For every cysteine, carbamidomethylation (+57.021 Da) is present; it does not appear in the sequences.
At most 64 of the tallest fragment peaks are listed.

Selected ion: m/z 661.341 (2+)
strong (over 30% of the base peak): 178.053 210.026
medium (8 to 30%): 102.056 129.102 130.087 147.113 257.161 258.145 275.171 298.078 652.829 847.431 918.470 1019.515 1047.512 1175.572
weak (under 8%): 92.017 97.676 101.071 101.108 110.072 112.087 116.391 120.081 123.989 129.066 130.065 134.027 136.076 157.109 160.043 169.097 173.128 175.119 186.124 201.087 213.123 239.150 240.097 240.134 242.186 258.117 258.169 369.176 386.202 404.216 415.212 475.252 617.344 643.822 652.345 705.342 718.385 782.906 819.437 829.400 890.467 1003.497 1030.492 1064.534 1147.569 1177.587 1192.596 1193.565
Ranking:
  RFALETEAEQK | 99%
PTMs: none
Monoisotopic mass: 1320.6674 Da
Cleavages seen: 6 of 10
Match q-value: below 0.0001
Protein's organism: Leishmania tarentolae
Ion assignments: 101.071 = imm Q, 101.108 = imm K, 102.056 = imm E, 112.087 = imm R-NH3, 120.081 = imm F, 129.102 = y1-H2O, 130.087 = y1-NH3, 147.113 = y1, 257.161 = y2-H2O, 258.145 = y2-NH3, 275.171 = y2, 386.202 = y3-H2O, 404.216 = y3, 415.212 = b7-H2O^2, 475.252 = y4, 617.344 = b5, 652.829 = precursor-NH3^2, 705.342 = y6, 718.385 = b6, 819.437 = a7, 847.431 = b7, 918.470 = b8, 1019.515 = a9, 1030.492 = b9-NH3, 1047.512 = b9, 1147.569 = y10-H2O, 1175.572 = b10

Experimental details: Species listed for the study: Leishmania tarentolae and Trypanosoma cruzi cruzi. Protein cleavage by trypsin. Acquisition details: instrument Q Exactive, fragmentation HCD.